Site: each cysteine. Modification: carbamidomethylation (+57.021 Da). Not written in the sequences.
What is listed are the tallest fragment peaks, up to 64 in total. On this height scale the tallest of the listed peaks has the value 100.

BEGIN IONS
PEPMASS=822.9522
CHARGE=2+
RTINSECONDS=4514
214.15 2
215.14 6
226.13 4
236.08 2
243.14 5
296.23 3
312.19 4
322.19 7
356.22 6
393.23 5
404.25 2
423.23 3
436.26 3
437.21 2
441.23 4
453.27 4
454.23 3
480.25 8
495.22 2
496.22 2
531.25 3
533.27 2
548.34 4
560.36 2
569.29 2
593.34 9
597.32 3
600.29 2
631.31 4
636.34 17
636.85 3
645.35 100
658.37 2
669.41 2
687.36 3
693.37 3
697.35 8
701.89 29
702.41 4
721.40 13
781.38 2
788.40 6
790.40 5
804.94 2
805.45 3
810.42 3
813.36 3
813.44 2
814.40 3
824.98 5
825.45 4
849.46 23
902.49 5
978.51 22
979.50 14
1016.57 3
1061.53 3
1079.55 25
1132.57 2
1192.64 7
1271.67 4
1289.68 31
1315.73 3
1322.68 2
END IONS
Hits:
  EIIPLTEQQLSAFR, low, 50%
  EILPLTEQQLSAFR, low, 50%
The sequence fits with Ile and with Leu.
Marked peaks under the best match: y11++ at 645.35, y11 at 1289.68, y12++ at 701.89, y9 at 1079.55, y7 at 849.46, y8 at 978.51, y11-H2O++ at 636.34, y6 at 721.40, y5 at 593.34, y4 at 480.25, int PLTEQQ at 697.35, y10 at 1192.64, y2 at 322.19, b3 at 356.22, a2 at 215.14, y3 at 393.23, b2 at 243.14, int PLTE at 441.23, b4 at 453.27, int PLT at 312.19, b5-H2O at 548.34, y11-H2O at 1271.67, y12-NH3++ at 693.37, y9-H2O at 1061.53, int PLTEQ at 569.29

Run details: The sample is from Adineta vaga. The sample: material: whole animal soluble protein extract. The proteins were cleaved with trypsin. Recorded on timsTOF Pro.